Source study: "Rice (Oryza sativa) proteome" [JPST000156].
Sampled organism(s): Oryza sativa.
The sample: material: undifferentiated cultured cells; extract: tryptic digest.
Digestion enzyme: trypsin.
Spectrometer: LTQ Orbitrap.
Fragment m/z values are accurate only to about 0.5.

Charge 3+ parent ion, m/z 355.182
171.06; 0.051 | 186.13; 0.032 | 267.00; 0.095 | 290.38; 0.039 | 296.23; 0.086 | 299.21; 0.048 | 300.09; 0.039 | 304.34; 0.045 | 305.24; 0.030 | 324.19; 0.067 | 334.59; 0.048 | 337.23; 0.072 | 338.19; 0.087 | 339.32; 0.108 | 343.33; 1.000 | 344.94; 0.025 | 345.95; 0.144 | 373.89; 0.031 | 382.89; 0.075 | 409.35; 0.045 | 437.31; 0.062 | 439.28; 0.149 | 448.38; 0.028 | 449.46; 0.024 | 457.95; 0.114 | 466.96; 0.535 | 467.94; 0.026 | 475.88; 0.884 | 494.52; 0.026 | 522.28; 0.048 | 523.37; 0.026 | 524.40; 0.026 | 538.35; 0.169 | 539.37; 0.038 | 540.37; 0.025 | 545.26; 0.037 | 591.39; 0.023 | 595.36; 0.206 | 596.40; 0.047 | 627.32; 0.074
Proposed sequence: IWHSTTYR (0.50) or LWHSTTYR (0.50)
Annotated peaks under the best match: 338.19 = y2; 439.28 = y3; 627.32 = y5; 382.89 = y6^2; 475.88 = y7^2; 437.31 = b3; 524.40 = b4; 522.28 = y4-H2O; 466.96 = y7-H2O^2